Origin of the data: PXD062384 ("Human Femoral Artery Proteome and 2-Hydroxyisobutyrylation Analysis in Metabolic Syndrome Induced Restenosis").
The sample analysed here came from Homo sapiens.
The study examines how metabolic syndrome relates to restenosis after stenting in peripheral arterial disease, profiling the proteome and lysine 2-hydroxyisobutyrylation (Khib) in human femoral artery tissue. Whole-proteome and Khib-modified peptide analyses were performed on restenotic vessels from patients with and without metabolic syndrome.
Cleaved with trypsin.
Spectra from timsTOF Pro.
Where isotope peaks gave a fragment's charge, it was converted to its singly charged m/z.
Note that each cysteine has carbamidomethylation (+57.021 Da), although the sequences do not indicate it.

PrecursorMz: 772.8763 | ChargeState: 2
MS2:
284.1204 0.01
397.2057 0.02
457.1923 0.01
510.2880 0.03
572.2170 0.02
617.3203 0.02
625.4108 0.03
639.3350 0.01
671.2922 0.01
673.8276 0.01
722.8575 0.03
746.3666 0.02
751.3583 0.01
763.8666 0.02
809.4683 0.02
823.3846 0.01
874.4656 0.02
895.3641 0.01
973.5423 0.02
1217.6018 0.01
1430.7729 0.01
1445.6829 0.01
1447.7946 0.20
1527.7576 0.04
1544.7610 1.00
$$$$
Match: TPEEDVKEVEVDR 0.90
Modifications: none; Chemical formula: C64H105N17O27; Mass error: +0.9 ppm; Explained intensity: 11%; Source protein: Collagen alpha-1(XII) chain (COL12A1, Q99715); Protein positions: 1602-1614; Precursor neutral mass: 1543.738 Da; Stretches of unproven order: T1-P2, V9-R13
Interpreted peaks:
  617.3203 y5
  746.3666 y6 +E
  874.4656 y7 +K
  973.5423 y8 +V
  1217.6018 y10 +ED
  673.8276 y11^2+ +E
  457.1923 b4
  572.2170 b5 +D
  671.2922 b6 +V
  763.8666 precursor-H2O^2+